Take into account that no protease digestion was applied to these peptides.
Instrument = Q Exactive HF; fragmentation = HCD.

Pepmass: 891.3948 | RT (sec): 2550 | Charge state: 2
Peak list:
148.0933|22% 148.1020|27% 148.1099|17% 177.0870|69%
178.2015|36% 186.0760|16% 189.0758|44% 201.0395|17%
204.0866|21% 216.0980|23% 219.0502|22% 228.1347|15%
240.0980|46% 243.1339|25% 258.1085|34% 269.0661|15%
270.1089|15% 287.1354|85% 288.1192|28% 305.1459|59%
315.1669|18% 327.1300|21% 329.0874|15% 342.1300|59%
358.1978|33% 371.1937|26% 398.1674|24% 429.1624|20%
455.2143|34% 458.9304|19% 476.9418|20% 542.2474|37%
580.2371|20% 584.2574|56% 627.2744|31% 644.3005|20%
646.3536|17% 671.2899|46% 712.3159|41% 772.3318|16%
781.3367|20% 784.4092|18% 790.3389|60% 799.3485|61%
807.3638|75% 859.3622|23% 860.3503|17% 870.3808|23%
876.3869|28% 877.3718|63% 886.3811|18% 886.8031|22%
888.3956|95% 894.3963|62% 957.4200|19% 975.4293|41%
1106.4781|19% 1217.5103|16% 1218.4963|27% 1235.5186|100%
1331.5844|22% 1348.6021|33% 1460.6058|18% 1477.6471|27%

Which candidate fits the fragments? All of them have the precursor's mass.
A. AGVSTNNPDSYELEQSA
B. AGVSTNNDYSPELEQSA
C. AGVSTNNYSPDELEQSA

Answer: C (AGVSTNNYSPDELEQSA).

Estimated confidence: very high
Fragment assignments: 1235.5186 -> b12, 888.3956 -> y8, 287.1354 -> y3-H2O, 807.3638 -> b8, 177.0870 -> y2, 877.3718 -> b9-NH3, 894.3963 -> b9, 790.3389 -> b8-NH3, 305.1459 -> y3, 342.1300 -> int PDE, 584.2574 -> int PDELE, 240.0980 -> int EQ-H2O, 975.4293 -> y9, 712.3159 -> int PDELEQ, 455.2143 -> int PDEL, 258.1085 -> int EQ, 1348.6021 -> b13, 627.2744 -> b7-NH3, 288.1192 -> y3-NH3, 876.3869 -> b9-H2O, 1218.4963 -> b12-NH3, 1477.6471 -> b14, 371.1937 -> int LEQ, 243.1339 -> int EL, 216.0980 -> int TN, 870.3808 -> y8-H2O, 1331.5844 -> b13-NH3, 429.1624 -> int SPDE, 644.3005 -> b7, 1106.4781 -> b11, 957.4200 -> y9-H2O, 315.1669 -> b4, 1217.5103 -> b12-H2O, 228.1347 -> b3